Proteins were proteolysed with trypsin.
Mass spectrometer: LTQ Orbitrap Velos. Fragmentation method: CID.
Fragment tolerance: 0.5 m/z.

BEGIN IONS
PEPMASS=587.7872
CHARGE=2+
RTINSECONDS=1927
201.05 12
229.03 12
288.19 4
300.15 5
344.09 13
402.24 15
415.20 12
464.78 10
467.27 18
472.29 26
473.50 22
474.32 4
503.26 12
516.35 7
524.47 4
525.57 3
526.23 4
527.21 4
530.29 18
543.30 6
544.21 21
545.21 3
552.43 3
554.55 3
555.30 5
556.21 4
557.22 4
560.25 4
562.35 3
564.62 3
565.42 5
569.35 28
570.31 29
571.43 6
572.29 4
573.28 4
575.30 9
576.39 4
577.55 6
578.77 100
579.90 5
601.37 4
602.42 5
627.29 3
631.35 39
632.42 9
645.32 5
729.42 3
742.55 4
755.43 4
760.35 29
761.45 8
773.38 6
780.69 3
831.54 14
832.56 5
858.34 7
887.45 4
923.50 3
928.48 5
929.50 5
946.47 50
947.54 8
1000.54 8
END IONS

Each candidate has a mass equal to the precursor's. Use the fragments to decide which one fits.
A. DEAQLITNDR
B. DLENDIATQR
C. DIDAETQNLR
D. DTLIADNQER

DIDAETQNLR (C).

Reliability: 0.99
Labelled peaks: y2 288.19, y3 402.24, y4 530.29, y5 631.35, y6 760.35, y7 831.54, y8 946.47, b2 229.03, b3 344.09, b4 415.20, b5 544.21, b6 645.32, b7 773.38, b8 887.45, b9 1000.54, y8-H2O 928.48, y8-NH3 929.50, y8-H2O(2+) 464.78, b5-H2O 526.23, b6-H2O 627.29, a2 201.05, prec-H2O(2+) 578.77, b5 iso1 545.21, y5 iso1 632.42, y6 iso1 761.45, y7 iso1 832.56, y8 iso1 947.54